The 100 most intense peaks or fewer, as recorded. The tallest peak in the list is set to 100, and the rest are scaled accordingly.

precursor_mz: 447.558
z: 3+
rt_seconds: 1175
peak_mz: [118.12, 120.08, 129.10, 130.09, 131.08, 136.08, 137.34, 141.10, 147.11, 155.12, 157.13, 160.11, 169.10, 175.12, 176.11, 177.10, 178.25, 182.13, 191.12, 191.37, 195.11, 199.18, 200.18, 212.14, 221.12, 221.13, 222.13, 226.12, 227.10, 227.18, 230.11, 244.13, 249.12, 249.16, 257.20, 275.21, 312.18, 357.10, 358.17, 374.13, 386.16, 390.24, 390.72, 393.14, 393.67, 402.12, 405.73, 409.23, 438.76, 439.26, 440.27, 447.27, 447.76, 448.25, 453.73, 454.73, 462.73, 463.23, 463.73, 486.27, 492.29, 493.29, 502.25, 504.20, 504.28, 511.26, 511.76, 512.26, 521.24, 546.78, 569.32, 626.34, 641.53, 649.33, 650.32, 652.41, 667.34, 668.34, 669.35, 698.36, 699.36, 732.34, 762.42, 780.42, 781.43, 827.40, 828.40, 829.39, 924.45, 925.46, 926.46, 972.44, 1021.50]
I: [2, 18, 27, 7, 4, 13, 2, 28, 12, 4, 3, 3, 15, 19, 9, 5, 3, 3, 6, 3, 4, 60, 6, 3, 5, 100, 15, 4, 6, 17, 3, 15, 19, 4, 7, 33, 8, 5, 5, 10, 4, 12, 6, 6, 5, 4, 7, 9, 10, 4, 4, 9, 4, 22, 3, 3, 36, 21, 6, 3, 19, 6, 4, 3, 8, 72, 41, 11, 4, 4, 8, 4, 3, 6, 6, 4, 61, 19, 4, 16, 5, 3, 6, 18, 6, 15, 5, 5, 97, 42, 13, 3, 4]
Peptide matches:
- TFAPPEEEKHR (0.99)
Formula: C59H89N17O19 | Share of listed intensity explained: 52% | Backbone bonds with an ion: 9 of 10 | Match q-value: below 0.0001 | Protein match: T9SS C-terminal target domain-containing protein (Fjoh_3818, A5FD96) | Residues: 46-56 | Neutral mass: 1339.652 Da | Residues the ladder does not order: T1-F2
What each peak is: a2 = 221.13; y7 = 924.45; y8++ = 511.26; y7 isotope = 925.46; y8++ isotope = 511.76; y7++ = 462.73; AP-CO internal = 141.10; y7++ isotope = 463.23; b2 = 249.12; y1 = 175.12; imm. F = 120.08; y5 = 698.36; AP internal = 169.10; y6 = 827.40; a2 isotope = 222.13; y7 2nd isotope = 926.46; y8++ 2nd isotope = 512.26; y4 = 569.32; y2 = 312.18; y7++ 2nd isotope = 463.73; PE internal = 227.10; y6 isotope = 828.40; y5 isotope = 699.36; y9++ = 546.78; y3 = 440.27; PP internal = 195.11; y8-H2O++ = 502.25; y7-H2O++ = 453.73

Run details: The specimen is from Flavobacterium johnsoniae UW101. The peptides result from digestion with trypsin. The peptides were measured on Orbitrap Fusion Lumos.